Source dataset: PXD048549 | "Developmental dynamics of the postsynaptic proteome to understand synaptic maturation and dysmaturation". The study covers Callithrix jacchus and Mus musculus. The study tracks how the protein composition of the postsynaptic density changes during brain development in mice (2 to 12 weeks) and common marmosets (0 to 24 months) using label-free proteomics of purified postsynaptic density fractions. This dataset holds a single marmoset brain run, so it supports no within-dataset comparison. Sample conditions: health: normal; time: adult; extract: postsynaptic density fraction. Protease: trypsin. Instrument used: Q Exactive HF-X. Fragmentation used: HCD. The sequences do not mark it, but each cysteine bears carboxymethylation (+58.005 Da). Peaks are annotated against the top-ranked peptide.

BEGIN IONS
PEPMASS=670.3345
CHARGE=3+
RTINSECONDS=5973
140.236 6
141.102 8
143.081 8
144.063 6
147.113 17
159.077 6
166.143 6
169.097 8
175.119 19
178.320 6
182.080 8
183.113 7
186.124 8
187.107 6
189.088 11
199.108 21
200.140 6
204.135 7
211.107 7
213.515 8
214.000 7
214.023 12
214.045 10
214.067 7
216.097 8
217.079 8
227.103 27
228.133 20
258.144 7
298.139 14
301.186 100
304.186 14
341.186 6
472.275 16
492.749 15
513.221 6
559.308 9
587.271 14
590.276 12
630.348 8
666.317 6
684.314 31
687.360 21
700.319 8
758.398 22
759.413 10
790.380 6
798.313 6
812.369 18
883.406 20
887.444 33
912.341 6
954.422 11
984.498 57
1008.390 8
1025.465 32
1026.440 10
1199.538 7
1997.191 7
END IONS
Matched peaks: 143.081 b2 | 147.113 y1 | 216.097 internal GAS | 258.144 y2-H2O | 298.139 internal EPA | 472.275 y4 | 492.749 y10++ | 559.308 y5 | 630.348 y6 | 687.360 y7 | 758.398 y8 | 812.369 b8 | 883.406 b9 | 887.444 y9 | 984.498 y10
Rank 1: AAEKDEPAAAAPEAGASPVEK (prob. 99%)
Theoretical neutral mass: 2007.9749 Da
Precursor mass error: +3.4 ppm
Bonds covered: 11 of 20
Precursor neutral mass: 2007.982 Da
Termini: one end was not made by the enzyme